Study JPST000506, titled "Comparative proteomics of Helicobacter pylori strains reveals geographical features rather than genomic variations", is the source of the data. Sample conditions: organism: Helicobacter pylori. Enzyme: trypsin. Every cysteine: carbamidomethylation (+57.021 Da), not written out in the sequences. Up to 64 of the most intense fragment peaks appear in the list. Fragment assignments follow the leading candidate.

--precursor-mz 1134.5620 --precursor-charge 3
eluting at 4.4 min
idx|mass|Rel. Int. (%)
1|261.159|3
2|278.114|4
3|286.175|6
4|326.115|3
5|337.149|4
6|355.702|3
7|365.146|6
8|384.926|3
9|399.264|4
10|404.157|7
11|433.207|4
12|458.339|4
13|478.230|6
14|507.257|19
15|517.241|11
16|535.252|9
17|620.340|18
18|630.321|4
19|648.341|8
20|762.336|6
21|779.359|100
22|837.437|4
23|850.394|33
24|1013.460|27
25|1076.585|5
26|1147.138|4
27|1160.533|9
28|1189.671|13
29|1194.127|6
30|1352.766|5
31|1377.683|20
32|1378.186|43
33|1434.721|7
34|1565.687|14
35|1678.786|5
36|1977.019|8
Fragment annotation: 261.159 [y2 +NK] | 779.359 [y6] | 850.394 [y7 +A] | 1013.460 [y8 +Y] | 1160.533 [y9 +F] | 1565.687 [y12 +YNQ] | 1678.786 [y13 +I] | 1377.683 [y23^2+] | 535.252 [b6] | 648.341 [b7 +L] | 762.336 [y6-NH3] | 517.241 [b6-H2O] | 630.321 [b7-H2O] | 507.257 [a6] | 620.340 [a7] | 278.114 [YN internal] | 365.146 [SGGY internal] | 399.264 [ALLT internal] | 1378.186 [y23^2+ 13C]
Best hit: GISGGYLPLSALLTHNEIYNQFYAPYEENK - highly likely
Mass error: +0.8 ppm; Explained intensity: 79%; Bonds covered: 9 of 29; Source protein: Adenosylmethionine-8-amino-7-oxononanoate aminotransferase (bioA, O25627); Species: Helicobacter pylori; Neutral mass: 3400.664 Da; Stretches of unproven order: G1-Y6, P8-E17, Y19-Q21, P25-E28, N29-K30